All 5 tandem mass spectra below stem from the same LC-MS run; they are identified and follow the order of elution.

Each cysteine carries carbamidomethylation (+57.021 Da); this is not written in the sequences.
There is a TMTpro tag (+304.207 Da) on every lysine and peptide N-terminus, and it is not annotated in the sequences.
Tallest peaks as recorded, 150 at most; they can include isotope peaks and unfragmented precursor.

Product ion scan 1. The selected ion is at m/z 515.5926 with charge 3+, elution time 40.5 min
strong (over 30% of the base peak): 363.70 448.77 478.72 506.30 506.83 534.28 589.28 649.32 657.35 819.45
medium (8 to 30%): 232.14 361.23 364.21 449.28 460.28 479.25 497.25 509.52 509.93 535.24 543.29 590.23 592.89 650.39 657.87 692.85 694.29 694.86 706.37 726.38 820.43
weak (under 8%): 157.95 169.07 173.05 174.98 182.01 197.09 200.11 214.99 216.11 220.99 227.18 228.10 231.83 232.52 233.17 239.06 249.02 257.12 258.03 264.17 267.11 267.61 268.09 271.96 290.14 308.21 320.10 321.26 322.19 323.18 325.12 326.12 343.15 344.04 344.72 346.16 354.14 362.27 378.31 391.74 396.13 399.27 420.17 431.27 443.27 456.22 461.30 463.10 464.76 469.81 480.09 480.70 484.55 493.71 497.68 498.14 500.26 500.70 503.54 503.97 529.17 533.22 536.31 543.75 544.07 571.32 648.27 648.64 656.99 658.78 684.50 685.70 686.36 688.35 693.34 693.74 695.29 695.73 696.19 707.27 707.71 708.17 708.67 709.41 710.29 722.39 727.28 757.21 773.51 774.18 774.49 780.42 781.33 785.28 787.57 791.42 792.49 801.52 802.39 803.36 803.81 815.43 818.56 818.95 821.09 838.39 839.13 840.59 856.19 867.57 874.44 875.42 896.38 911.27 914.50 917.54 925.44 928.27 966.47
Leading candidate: GGDDGIHEVEGR (0.99)
Theoretical neutral mass: 1543.7551 Da; Taxon: Streptomyces formicae; Observed mass: 1543.756 Da
Assigned peaks: 232.14 = y2, 361.23 = y3, 460.28 = y4, 589.28 = y5, 726.38 = y6, 363.70 = y6²⁺, 448.77 = y8²⁺, 534.28 = b3, 649.32 = b4, 706.37 = b5, 819.45 = b6, 478.72 = b7²⁺, 543.29 = b8²⁺, 592.89 = b9²⁺, 657.35 = b10²⁺, 443.27 = y4-NH3, 571.32 = y5-H2O, 497.25 = y9-H2O²⁺, 506.30 = a3 or y9²⁺, 509.93 = p-H2O³⁺, 461.30 = y4 13C, 535.24 = b3 13C, 590.23 = y5 13C, 650.39 = b4 13C, 707.27 = b5 13C, 727.28 = y6 13C, 820.43 = b6 13C

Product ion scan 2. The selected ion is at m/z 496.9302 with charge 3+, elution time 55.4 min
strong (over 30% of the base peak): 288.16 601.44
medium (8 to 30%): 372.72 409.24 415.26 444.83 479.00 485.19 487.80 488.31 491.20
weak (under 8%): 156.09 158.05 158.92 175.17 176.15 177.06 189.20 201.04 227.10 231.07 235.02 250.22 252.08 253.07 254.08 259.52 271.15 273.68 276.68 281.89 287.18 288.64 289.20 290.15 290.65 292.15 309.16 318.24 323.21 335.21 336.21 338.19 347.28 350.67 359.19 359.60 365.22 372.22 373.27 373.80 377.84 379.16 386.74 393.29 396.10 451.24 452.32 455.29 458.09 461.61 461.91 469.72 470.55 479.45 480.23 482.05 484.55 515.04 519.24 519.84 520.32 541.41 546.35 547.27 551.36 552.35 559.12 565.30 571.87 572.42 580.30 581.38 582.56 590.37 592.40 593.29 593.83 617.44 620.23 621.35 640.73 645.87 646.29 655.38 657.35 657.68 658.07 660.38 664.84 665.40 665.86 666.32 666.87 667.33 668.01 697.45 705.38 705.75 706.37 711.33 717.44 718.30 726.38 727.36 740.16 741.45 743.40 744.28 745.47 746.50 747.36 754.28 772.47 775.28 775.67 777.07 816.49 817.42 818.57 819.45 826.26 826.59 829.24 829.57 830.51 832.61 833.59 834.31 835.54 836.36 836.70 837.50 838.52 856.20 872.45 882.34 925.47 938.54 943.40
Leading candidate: LQAEYQNYR (0.90)
Theoretical neutral mass: 1487.7693 Da; Taxon: Streptomyces formicae; Observed mass: 1487.769 Da
Assigned peaks: 175.17 = y1, 338.19 = y2, 580.30 = y4, 743.40 = y5, 372.22 = y5²⁺, 546.35 = b2, 617.44 = b3, 746.50 = b4, 491.20 = p-H2O³⁺, 547.27 = b2 13C, 581.38 = y4 13C, 744.28 = y5 13C, 747.36 = b4 13C

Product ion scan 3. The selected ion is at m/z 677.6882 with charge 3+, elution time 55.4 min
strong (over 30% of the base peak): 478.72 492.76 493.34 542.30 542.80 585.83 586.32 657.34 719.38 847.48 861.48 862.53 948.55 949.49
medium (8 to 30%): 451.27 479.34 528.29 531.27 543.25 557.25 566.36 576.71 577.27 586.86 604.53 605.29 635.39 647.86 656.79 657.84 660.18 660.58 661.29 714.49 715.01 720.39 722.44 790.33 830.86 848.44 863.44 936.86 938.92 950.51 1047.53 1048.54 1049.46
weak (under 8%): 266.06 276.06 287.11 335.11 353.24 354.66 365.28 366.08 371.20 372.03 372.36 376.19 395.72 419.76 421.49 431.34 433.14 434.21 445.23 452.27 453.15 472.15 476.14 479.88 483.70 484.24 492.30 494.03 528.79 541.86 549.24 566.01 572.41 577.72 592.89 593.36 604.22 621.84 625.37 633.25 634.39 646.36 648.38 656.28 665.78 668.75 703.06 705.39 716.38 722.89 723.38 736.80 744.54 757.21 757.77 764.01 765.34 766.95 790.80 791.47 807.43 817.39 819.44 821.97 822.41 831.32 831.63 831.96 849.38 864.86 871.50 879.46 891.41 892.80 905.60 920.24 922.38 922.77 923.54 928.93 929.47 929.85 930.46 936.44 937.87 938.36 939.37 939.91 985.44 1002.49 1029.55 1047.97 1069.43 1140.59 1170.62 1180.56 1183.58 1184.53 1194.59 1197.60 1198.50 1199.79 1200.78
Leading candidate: ALDDAGHVSPYTEPVR (0.99)
Theoretical neutral mass: 2030.0394 Da; Taxon: Streptomyces formicae; Observed mass: 2030.043 Da
Assigned peaks: 371.20 = y3, 861.48 = y7, 948.55 = y8, 1047.53 = y9, 1184.53 = y10, 592.89 = y10²⁺, 656.79 = y12²⁺, 714.49 = y13²⁺, 376.19 = b1, 719.38 = b4, 790.33 = b5, 847.48 = b6, 492.76 = b7²⁺, 542.30 = b8²⁺, 1170.62 = b9, 585.83 = b9²⁺, 830.86 = b13²⁺, 879.46 = b14²⁺, 928.93 = b15²⁺, 647.86 = y12-H2O²⁺, 720.39 = b4 13C, 848.44 = b6 13C, 862.53 = y7 13C

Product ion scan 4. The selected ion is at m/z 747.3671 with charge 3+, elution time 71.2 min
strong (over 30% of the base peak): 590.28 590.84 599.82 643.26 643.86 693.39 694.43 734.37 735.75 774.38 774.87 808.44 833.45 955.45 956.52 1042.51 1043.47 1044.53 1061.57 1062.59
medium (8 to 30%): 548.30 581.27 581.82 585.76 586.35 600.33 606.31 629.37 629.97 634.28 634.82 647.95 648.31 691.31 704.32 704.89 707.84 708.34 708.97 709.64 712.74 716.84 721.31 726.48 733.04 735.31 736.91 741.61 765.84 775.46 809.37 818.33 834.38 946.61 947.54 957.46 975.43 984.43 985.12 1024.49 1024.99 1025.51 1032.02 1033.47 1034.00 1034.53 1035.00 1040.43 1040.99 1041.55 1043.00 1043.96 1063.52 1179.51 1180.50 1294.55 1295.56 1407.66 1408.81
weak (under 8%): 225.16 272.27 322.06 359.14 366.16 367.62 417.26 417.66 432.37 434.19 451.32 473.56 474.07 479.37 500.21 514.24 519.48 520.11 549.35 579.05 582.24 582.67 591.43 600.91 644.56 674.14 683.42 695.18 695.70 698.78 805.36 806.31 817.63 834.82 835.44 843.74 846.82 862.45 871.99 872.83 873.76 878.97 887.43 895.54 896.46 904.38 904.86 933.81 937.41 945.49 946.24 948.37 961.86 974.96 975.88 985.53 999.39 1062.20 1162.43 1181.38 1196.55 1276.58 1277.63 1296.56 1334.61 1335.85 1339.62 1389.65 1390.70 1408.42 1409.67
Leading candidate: ENWVLDHSFDSSSGTVR (0.99)
Theoretical neutral mass: 2239.0830 Da; Taxon: Streptomyces formicae; Observed mass: 2239.079 Da
Assigned peaks: 432.37 = y4, 606.31 = y6, 693.39 = y7, 808.44 = y8, 955.45 = y9, 1042.51 = y10, 1179.51 = y11, 590.28 = y11²⁺, 1294.55 = y12, 647.95 = y12²⁺, 1407.66 = y13, 704.32 = y13²⁺, 434.19 = b1, 548.30 = b2, 734.37 = b3, 833.45 = b4, 946.61 = b5, 1061.57 = b6, 599.82 = b7²⁺, 643.26 = b8²⁺, 716.84 = b9²⁺, 774.87 = b10²⁺, 984.43 = b15²⁺, 1033.47 = b16²⁺, 1276.58 = y12-H2O, 707.84 = b9-H2O²⁺, 1024.49 = b16-H2O²⁺ or y10-H2O, 741.61 = p-H2O³⁺, 549.35 = b2 13C, 694.43 = y7 13C, 735.31 = b3 13C, 834.38 = b4 13C, 956.52 = y9 13C, 1295.56 = y12 13C

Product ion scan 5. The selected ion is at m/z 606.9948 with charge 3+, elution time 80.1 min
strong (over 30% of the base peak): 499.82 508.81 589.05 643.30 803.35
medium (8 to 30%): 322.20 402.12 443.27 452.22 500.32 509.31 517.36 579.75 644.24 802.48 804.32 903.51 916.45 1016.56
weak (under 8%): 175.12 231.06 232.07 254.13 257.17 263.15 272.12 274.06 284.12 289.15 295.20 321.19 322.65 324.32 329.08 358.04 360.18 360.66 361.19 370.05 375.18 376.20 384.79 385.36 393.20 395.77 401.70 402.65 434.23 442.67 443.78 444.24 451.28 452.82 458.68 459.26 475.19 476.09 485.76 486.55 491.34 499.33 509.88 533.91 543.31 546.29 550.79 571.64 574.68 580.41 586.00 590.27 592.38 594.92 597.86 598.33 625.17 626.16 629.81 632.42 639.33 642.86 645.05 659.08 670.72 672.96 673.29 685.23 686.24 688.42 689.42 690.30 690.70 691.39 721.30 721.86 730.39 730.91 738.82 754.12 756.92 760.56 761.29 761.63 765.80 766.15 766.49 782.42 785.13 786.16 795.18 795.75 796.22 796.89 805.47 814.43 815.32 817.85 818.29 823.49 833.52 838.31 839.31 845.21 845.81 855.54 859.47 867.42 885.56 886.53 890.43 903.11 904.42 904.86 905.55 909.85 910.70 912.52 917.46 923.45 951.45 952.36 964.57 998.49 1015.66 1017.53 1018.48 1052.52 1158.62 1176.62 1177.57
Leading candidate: DLVGLTLCPADAGGR (0.99)
Theoretical neutral mass: 1817.9630 Da; Taxon: Streptomyces formicae; Observed mass: 1817.963 Da
Assigned peaks: 289.15 = y3, 360.18 = y4, 475.19 = y5, 546.29 = y6, 643.30 = y7, 322.20 = y7²⁺, 803.35 = y8, 402.12 = y8²⁺, 916.45 = y9, 458.68 = y9²⁺, 632.42 = b3, 689.42 = b4, 802.48 = b5, 903.51 = b6, 452.22 = b6²⁺, 1016.56 = b7, 508.81 = b7²⁺, 1176.62 = b8, 589.05 = b8²⁺, 885.56 = b6-H2O, 499.82 = b7-H2O²⁺, 579.75 = b8-H2O²⁺, 476.09 = y5 13C, 644.24 = y7 13C, 690.30 = b4 13C, 804.32 = y8 13C, 886.53 = b6-H2O 13C, 904.42 = b6 13C, 917.46 = y9 13C, 1177.57 = b8 13C

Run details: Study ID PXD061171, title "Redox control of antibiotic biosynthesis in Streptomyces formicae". The sample was obtained from Streptomyces formicae. Recorded for this sample: material: whole-cell biomass; medium: SFM agar; time: 5 days growth. Digestion enzyme: trypsin. Fragment spectra were generated by CID and measured on Orbitrap Eclipse. Expect fragment mass errors of up to 0.5 m/z.